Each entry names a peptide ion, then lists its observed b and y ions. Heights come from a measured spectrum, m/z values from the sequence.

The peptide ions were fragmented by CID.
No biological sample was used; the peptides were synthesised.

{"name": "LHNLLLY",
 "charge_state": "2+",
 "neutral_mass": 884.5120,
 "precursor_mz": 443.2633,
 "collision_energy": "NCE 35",
 "Mz": [182.081, 295.165, 296.184, 352.726, 408.249, 478.277, 591.361, 704.445],
 "I": [50, 24, 3, 11, 2, 3, 29, 100],
 "annotation": ["y1", "y2", "b5 2+", "b6 2+", "y3", "b4", "b5", "b6"]}

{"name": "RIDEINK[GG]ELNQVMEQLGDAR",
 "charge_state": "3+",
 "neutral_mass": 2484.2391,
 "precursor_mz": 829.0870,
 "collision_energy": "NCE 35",
 "Mz": [246.156, 270.192, 314.177, 330.177, 361.183, 371.198, 385.219, 394.698, 418.204, 460.219, 492.267, 514.262, 531.289, 556.788, 573.782, 613.330, 627.346, 630.804, 659.347, 670.352, 687.346, 734.381, 741.389, 751.867, 783.915, 788.390, 849.436, 872.936, 913.957, 919.430, 929.957, 977.986, 983.527, 986.499, 1018.499, 1034.528, 1051.021, 1063.039, 1108.534, 1112.569, 1120.552, 1146.557, 1156.071, 1165.076, 1225.654, 1260.600, 1339.696, 1373.684, 1467.755, 1502.727, 1566.823],
 "I": [13, 2, 2, 1, 6, 2, 11, 2, 17, 1, 3, 18, 23, 5, 3, 13, 35, 6, 27, 16, 5, 27, 30, 7, 40, 46, 11, 6, 11, 100, 12, 13, 12, 9, 44, 39, 4, 9, 2, 16, 46, 15, 7, 1, 14, 17, 8, 3, 3, 1, 2],
 "annotation": ["y2", "b2", "b5 2+", "y6 2+", "y3", "b6 2+", "b3", "y7 2+", "y4", "y8 2+", "b7 2+", "b4", "y5", "b8 2+", "y10 2+", "b9 2+", "b5", "y11 2+", "y6", "b10 2+", "y12 2+", "b11 2+", "b6", "y13 2+", "b12 2+", "y7", "b13 2+", "y14 2+", "b14 2+", "y8", "y15 2+", "b15 2+", "b7", "y16 2+", "y9", "b16 2+", "y17 2+", "b17 2+", "y18 2+", "b8", "b18 2+", "y10", "b19 2+", "y19 2+", "b9", "y11", "b10", "y12", "b11", "y13", "b12"]}

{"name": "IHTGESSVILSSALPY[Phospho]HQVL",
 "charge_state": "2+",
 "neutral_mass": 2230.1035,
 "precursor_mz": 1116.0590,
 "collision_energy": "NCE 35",
 "Mz": [496.288, 538.262, 562.801, 597.781, 606.317, 625.294, 698.378, 710.865, 712.326, 739.317, 803.916, 811.394, 836.370, 911.953, 924.479, 936.948, 949.454, 990.988, 1000.977, 1020.491, 1037.563, 1050.512, 1059.517, 1107.523, 1124.595, 1194.555, 1211.627, 1282.664, 1307.640, 1395.748, 1420.724, 1492.801, 1606.824, 1693.856, 1735.830, 1879.920, 1980.968],
 "I": [5, 3, 1, 2, 8, 2, 2, 1, 1, 3, 3, 12, 100, 3, 24, 6, 25, 1, 22, 11, 30, 69, 11, 21, 6, 27, 4, 20, 24, 94, 17, 3, 4, 8, 2, 2, 3],
 "annotation": ["y4", "b5", "b11 2+", "y10 2+", "b12 2+", "b6", "b14 2+", "y12 2+", "b7", "y5", "y14 2+", "b8", "y6", "y16 2+", "b9", "b17 2+", "y7", "y18 2+", "b18 2+", "y8", "b10", "b19 2+", "y19 2+", "y9", "b11", "y10", "b12", "b13", "y11", "b14", "y12", "b15", "y14", "y15", "b16", "y17", "y18"]}

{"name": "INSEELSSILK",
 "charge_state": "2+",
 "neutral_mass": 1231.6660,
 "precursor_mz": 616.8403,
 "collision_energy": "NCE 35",
 "Mz": [228.134, 260.197, 274.176, 315.166, 373.281, 444.209, 460.313, 503.277, 547.345, 560.298, 573.251, 660.429, 686.336, 773.368, 789.472, 860.400, 918.514, 973.484, 1005.546, 1086.568, 1119.589],
 "I": [22, 7, 1, 6, 33, 6, 25, 7, 32, 18, 30, 32, 7, 7, 41, 11, 22, 5, 100, 8, 16],
 "annotation": ["b2", "y2", "y5 2+", "b3", "y3", "b4", "y4", "y9 2+", "y5", "y10 2+", "b5", "y6", "b6", "b7", "y7", "b8", "y8", "b9", "y9", "b10", "y10"]}

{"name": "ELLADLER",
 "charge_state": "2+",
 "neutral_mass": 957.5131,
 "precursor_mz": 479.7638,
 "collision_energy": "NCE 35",
 "Mz": [175.119, 243.134, 304.162, 356.218, 358.701, 417.246, 427.255, 532.273, 542.282, 603.310, 716.394, 784.409],
 "I": [6, 25, 31, 8, 39, 34, 4, 100, 1, 69, 43, 1],
 "annotation": ["y1", "b2", "y2", "b3", "y6 2+", "y3", "b4", "y4", "b5", "y5", "y6", "b7"]}

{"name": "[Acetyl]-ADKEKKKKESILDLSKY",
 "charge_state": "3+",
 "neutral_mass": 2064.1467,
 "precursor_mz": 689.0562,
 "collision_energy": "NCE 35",
 "Mz": [229.082, 310.176, 397.208, 435.756, 469.763, 486.219, 499.803, 510.292, 534.285, 564.325, 598.332, 607.841, 614.314, 625.319, 662.380, 664.383, 720.925, 726.427, 738.403, 742.409, 778.438, 790.475, 834.980, 851.487, 854.996, 870.504, 878.496, 919.043, 938.519, 942.544, 976.557, 998.599, 1067.562],
 "I": [6, 5, 3, 3, 3, 4, 8, 16, 2, 11, 20, 44, 10, 8, 7, 17, 10, 3, 8, 8, 49, 7, 42, 3, 47, 16, 100, 2, 7, 18, 4, 3, 6],
 "annotation": ["b2", "y2", "y3", "b7 2+", "y8 2+", "b4", "b8 2+", "y4", "y9 2+", "b9 2+", "y10 2+", "b10 2+", "b5", "y5", "y11 2+", "b11 2+", "b12 2+", "y12 2+", "y6", "b6", "b13 2+", "y13 2+", "b14 2+", "y7", "y14 2+", "b7", "b15 2+", "y15 2+", "y8", "b16 2+", "y16 2+", "b8", "y9"]}

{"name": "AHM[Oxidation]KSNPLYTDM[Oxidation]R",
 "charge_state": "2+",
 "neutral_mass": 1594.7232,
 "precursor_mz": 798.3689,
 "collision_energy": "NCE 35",
 "Mz": [322.154, 356.139, 407.692, 437.181, 484.234, 538.229, 571.266, 620.803, 685.309, 694.321, 701.292, 762.850, 895.445, 911.429, 1025.472, 1058.509, 1112.504, 1240.599, 1274.583, 1387.634],
 "I": [58, 33, 8, 17, 25, 25, 8, 8, 50, 100, 33, 58, 33, 67, 42, 17, 58, 25, 75, 17],
 "annotation": ["y2", "b3", "y6 2+", "y3", "b4", "y4", "b5", "y10 2+", "b6", "y11 2+", "y5", "y12 2+", "b8", "y7", "y8", "b9", "y9", "y10", "b11", "y11"]}

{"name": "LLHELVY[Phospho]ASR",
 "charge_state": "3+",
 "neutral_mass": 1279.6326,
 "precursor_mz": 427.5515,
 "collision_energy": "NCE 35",
 "Mz": [175.119, 227.175, 262.151, 288.613, 303.684, 333.188, 338.147, 353.218, 364.234, 394.689, 474.733, 493.277, 510.252, 527.740, 553.768, 576.218, 584.282, 606.361, 675.286, 705.429, 948.459],
 "I": [4, 3, 21, 10, 5, 30, 46, 15, 4, 7, 11, 6, 3, 21, 2, 100, 11, 35, 3, 15, 1],
 "annotation": ["y1", "b2", "y2", "y4 2+", "b5 2+", "y3", "y5 2+", "b6 2+", "b3", "y6 2+", "b7 2+", "b4", "b8 2+", "y8 2+", "b9 2+", "y4", "y9 2+", "b5", "y5", "b6", "b7"]}

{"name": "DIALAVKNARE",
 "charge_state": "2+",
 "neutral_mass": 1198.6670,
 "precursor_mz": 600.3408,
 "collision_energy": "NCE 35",
 "Mz": [229.118, 300.155, 304.162, 309.172, 358.706, 375.199, 394.225, 413.239, 450.767, 484.277, 486.285, 489.242, 526.814, 542.827, 583.345, 617.337, 716.405, 787.442, 825.483, 896.520, 900.526, 971.563],
 "I": [22, 41, 2, 3, 3, 7, 12, 18, 41, 27, 57, 46, 30, 48, 15, 67, 66, 100, 3, 2, 20, 16],
 "annotation": ["b2", "b3", "y2", "y5 2+", "y6 2+", "y3", "y7 2+", "b4", "y8 2+", "b5", "y9 2+", "y4", "b10 2+", "y10 2+", "b6", "y5", "y6", "y7", "b8", "b9", "y8", "y9"]}

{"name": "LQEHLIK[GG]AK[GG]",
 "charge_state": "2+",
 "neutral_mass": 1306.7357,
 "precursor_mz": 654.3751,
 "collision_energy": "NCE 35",
 "Mz": [242.150, 261.156, 332.193, 371.193, 469.283, 508.251, 533.804, 574.331, 597.833, 621.336, 687.415, 734.420, 800.499, 937.558, 976.557, 1047.595, 1066.600],
 "I": [4, 32, 34, 4, 2, 7, 6, 55, 100, 28, 17, 52, 9, 10, 54, 47, 11],
 "annotation": ["b2", "y1", "y2", "b3", "y6 2+", "b4", "y7 2+", "y3", "y8 2+", "b5", "y4", "b6", "y5", "y6", "b7", "b8", "y7"]}

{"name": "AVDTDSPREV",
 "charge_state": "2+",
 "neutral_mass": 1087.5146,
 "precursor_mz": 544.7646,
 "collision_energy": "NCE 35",
 "Mz": [171.113, 247.129, 286.140, 351.674, 387.187, 402.198, 403.230, 421.704, 459.712, 486.225, 500.283, 502.214, 509.246, 587.315, 589.246, 686.299, 702.342, 803.389, 842.400, 918.416, 971.443],
 "I": [14, 3, 19, 1, 22, 4, 9, 8, 22, 94, 66, 49, 29, 67, 30, 5, 44, 33, 13, 100, 7],
 "annotation": ["b2", "y2", "b3", "y6 2+", "b4", "y7 2+", "y3", "b8 2+", "y8 2+", "b9 2+", "y4", "b5", "y9 2+", "y5", "b6", "b7", "y6", "y7", "b8", "y8", "b9"]}

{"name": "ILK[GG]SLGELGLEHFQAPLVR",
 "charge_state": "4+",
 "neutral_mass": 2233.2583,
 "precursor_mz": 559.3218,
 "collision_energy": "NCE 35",
 "Mz": [227.175, 242.666, 335.218, 387.271, 415.748, 422.903, 428.250, 460.598, 469.313, 484.324, 503.612, 513.303, 517.956, 522.619, 548.799, 584.321, 589.325, 605.341, 633.851, 634.366, 670.037, 683.420, 690.393, 702.896, 707.732, 726.451, 754.915, 776.430, 783.425, 840.459, 855.493, 875.978],
 "I": [7, 4, 1, 2, 2, 1, 12, 28, 4, 35, 1, 5, 1, 8, 9, 8, 2, 19, 98, 80, 100, 2, 38, 6, 21, 5, 5, 2, 13, 6, 16, 5],
 "annotation": ["b2", "y4 2+", "b5 2+", "y3", "y7 2+", "y11 3+", "b7 2+", "y12 3+", "b3", "y4", "y13 3+", "b9 2+", "b13 3+", "y14 3+", "y9 2+", "b15 3+", "y16 3+", "y10 2+", "y11 2+", "b11 2+", "y17 3+", "y6", "y12 2+", "b12 2+", "y18 3+", "b6", "y13 2+", "b13 2+", "y14 2+", "b14 2+", "b7", "b15 2+"]}

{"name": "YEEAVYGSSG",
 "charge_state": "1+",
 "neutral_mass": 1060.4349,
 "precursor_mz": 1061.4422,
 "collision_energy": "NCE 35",
 "Mz": [422.156, 470.188, 493.193, 569.257, 592.261, 640.294, 755.325, 769.336, 812.346, 898.379, 899.378, 986.410],
 "I": [8, 28, 9, 14, 48, 7, 82, 11, 44, 2, 86, 100],
 "annotation": ["b3", "y5", "b4", "y6", "b5", "y7", "b6", "y8", "b7", "y9", "b8", "b9"]}

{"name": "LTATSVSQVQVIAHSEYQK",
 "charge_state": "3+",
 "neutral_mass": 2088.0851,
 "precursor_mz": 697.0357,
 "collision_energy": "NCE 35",
 "Mz": [215.139, 387.224, 438.235, 488.248, 537.783, 573.324, 601.812, 651.346, 654.309, 660.356, 715.375, 758.891, 791.368, 808.426, 851.942, 862.405, 902.465, 937.984, 988.508],
 "I": [3, 2, 2, 1, 3, 2, 3, 3, 2, 1, 5, 32, 1, 30, 29, 1, 31, 100, 15],
 "annotation": ["b2", "b4", "y3", "y8 2+", "y9 2+", "b6", "y10 2+", "y11 2+", "y5", "b7", "y12 2+", "y13 2+", "y6", "y14 2+", "y15 2+", "y7", "y16 2+", "y17 2+", "y18 2+"]}